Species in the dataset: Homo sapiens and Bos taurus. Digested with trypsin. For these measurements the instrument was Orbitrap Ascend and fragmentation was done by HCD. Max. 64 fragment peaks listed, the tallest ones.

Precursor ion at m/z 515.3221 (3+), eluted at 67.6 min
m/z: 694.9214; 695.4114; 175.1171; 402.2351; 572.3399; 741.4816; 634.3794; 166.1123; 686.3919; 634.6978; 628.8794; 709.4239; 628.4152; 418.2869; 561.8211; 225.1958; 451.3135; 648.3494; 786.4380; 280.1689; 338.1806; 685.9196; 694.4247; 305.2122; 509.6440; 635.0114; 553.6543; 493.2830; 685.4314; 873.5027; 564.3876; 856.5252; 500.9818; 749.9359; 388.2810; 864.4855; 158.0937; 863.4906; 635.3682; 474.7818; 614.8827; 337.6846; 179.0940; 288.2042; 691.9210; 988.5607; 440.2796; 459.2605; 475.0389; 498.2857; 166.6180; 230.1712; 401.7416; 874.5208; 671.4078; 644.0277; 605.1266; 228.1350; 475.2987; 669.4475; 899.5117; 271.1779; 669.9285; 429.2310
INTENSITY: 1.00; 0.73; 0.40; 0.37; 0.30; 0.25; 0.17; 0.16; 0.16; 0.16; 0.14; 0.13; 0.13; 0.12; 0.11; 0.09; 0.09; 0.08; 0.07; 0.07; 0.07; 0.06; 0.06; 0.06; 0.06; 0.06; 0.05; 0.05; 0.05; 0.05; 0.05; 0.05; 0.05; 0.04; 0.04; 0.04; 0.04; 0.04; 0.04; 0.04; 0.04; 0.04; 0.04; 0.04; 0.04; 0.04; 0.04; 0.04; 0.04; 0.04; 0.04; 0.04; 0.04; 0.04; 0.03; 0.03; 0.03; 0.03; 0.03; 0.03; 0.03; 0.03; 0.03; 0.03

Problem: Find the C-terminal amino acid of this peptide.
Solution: That is arginine (R).

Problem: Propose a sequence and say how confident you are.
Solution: [TMTpro]-LRNDLLNIIR
Confidence: 0.99
Alternative assignments: none in contention

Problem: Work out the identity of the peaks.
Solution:
mz,ion
158.09,y1-17
175.12,y1
271.18,y2-17
288.20,y2
305.21,tag ion
402.24,b4^2
509.64,prec-17^3
572.34,b7^2
628.42,y5
628.88,b8^2
671.41,b3-17
685.43,b9^2
786.44,b4-17
856.53,y7
899.51,b5-17